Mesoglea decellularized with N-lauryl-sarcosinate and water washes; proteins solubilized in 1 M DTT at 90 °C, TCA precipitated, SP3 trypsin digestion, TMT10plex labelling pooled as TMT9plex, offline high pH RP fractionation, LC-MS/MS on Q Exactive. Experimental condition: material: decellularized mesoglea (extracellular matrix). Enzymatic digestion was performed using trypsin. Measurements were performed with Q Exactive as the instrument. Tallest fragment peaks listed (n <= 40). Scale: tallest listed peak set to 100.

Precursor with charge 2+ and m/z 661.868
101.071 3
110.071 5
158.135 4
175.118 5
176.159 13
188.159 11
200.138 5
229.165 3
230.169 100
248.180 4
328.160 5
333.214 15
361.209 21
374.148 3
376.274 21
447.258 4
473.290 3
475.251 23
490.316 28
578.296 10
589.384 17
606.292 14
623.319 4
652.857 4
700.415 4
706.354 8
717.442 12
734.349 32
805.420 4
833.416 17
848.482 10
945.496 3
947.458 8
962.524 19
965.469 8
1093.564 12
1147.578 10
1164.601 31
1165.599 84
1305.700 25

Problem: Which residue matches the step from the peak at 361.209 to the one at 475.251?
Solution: For a gap of 114.042, the match is asparagine (N), with residue mass 114.043.

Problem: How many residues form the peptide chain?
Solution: 7 residues.

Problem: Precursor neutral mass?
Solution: It is 1321.721 Da, since (m/z − 1.00728) × 2 gives that value.

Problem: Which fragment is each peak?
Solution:
376.274  y1 +K[TMT6plex]
490.316  y2 +N
589.384  y3 +V
717.442  y4 +Q
848.482  y5 +M
962.524  y6 +N
361.209  b1 +[TMT6plex]-M
475.251  b2 +N
606.292  b3 +M
734.349  b4 +Q
833.416  b5 +V
947.458  b6 +N
473.290  y2-NH3
700.415  y4-NH3
945.496  y6-NH3
333.214  a1
447.258  a2
578.296  a3
706.354  a4
805.420  a5
652.857  prec-H2O++
374.148  internal-NMQ
101.071  immonium Q
230.169  whole tag

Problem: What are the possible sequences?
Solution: [TMT6plex]-MNMQVNK[TMT6plex] (prob. 99%)

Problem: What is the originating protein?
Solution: Nuclear cap-binding protein subunit 1 (NEMVEDRAFT_v1g193215, A7ST09), residues 654 to 660.

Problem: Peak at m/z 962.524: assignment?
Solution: m/z 962.524, ion y6, the last 6 residues (NMQVNK), charge 1+.